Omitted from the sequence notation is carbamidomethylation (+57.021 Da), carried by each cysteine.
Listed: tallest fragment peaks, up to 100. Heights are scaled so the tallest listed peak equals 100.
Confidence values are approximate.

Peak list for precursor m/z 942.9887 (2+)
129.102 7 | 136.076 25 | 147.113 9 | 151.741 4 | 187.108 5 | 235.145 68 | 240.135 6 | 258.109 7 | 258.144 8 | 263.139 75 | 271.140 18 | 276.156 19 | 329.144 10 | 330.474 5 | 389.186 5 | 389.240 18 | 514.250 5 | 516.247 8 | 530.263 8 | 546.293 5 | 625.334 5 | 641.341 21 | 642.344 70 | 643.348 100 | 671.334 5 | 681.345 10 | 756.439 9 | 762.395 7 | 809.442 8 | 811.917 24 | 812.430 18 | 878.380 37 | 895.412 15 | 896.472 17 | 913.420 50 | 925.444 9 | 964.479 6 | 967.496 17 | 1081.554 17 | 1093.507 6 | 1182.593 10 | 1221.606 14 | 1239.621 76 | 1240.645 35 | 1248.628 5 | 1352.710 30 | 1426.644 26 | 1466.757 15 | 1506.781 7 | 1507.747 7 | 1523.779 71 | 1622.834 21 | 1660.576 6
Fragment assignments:
y1: 147.113
y2: 276.156
y3: 389.240
y5: 681.345
y6: 809.442
y7: 896.472
y8: 967.496
y9: 1081.554
y10: 1182.593
y11: 1239.621
y12: 1352.710
y13: 1466.757
y14: 1523.779
y14(2+): 762.395
y15: 1622.834
y15(2+): 811.917
b2: 263.139
y1-H2O: 129.102
y2-H2O: 258.144
y11-H2O: 1221.606
b5-NH3: 516.247
a2: 235.145
int VGN: 271.140
Imm-Y: 136.076
Match: VYVGNLGTNASKYEIEK, high
Modifications: none
Chemical formula: C84H133N21O28
Share of listed intensity explained: 54%
Backbone bonds with an ion: 14 of 16
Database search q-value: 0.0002
Neutral mass: 1883.963 Da
Residues the ladder does not order: V1-Y2, Y13-E14

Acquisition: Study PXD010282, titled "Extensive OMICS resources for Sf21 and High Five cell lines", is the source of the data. The study covers Spodoptera frugiperda and Trichoplusia ni. Protease used: trypsin. The software merged each recognised isotope cluster into one peak at charge 1.